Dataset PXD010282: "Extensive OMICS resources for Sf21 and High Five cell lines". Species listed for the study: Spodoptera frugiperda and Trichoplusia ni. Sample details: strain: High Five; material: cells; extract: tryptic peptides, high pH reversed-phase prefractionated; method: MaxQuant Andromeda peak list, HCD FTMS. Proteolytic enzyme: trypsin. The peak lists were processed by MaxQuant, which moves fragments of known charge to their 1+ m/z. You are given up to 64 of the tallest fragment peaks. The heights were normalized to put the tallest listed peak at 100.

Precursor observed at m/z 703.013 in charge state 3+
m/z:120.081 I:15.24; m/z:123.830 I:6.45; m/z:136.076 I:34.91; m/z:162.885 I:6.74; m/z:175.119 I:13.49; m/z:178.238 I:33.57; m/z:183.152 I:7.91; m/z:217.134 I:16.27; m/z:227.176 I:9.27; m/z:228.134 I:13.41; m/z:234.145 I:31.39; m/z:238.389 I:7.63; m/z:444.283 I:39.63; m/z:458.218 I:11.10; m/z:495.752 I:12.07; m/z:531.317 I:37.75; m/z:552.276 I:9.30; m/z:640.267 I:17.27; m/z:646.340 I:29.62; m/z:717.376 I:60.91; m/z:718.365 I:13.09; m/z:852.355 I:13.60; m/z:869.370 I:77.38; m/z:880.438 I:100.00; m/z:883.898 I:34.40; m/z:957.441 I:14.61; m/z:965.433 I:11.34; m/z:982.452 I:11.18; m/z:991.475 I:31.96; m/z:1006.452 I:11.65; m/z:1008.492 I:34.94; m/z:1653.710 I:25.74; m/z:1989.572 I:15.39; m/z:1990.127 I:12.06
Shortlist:
1. QTYTYETLVQYADSPLSK	fairly high, 90%
Modified residues: none
Bond coverage: 7 of 17
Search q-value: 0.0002
Species: Trichoplusia ni
Peak assignments:
- imm. Y, 136.076
- int. VQ, 228.134
- y2, 234.145
- y4, 444.283
- y9-H2O++, 495.752
- y5, 531.317
- b5-NH3, 640.267
- y6, 646.340
- y7, 717.376
- b7-H2O, 869.370
- y8, 880.438
- b8-H2O, 982.452
- y9-NH3, 991.475
- y9, 1008.492